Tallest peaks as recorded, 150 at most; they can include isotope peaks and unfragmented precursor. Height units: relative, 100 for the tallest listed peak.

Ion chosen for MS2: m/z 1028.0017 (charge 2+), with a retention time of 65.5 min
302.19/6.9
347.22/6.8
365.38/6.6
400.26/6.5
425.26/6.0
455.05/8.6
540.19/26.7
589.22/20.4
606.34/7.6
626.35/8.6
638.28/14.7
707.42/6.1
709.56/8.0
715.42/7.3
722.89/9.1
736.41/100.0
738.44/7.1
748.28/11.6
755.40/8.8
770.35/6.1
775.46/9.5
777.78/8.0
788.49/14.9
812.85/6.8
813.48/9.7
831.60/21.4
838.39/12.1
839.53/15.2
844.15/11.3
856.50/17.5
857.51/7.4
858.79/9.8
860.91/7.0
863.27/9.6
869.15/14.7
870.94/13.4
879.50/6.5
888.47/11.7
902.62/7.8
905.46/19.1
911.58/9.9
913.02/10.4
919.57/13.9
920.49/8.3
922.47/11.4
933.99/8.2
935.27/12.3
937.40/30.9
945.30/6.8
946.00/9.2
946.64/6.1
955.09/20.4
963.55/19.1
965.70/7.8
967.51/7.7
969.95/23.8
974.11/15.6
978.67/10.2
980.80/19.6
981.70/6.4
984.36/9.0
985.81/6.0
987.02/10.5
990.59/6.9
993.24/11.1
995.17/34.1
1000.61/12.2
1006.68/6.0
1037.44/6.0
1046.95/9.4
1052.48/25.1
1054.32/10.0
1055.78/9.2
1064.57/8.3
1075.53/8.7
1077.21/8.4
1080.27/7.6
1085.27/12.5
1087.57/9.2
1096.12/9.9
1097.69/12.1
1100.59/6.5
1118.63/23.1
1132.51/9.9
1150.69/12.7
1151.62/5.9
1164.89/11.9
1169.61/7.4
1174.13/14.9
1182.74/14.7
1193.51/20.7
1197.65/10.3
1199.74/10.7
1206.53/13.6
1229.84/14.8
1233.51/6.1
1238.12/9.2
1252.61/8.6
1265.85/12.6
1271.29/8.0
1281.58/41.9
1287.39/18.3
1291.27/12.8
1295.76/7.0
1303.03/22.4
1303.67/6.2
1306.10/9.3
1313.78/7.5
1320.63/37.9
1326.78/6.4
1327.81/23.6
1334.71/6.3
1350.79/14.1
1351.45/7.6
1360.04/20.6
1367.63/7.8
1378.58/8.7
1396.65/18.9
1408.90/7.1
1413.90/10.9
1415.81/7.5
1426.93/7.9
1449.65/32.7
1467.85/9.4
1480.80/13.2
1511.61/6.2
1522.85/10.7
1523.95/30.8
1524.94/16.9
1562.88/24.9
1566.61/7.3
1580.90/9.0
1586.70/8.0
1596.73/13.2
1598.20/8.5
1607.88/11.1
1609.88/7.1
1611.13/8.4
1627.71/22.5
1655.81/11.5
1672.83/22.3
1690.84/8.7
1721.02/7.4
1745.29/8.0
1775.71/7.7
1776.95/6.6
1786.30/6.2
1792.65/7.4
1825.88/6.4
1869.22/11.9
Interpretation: not identified
Precursor neutral mass: 2053.989 Da

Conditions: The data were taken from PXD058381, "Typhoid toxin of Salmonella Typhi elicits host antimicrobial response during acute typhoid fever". Material from Homo sapiens was analysed. Conditions of this sample: material: blood plasma, immunodepleted of 14 abundant proteins. Proteins were subjected to digestion with trypsin. Instrument: LTQ Orbitrap Elite (fragmentation by CID). Expect fragment mass errors of up to 0.5 m/z.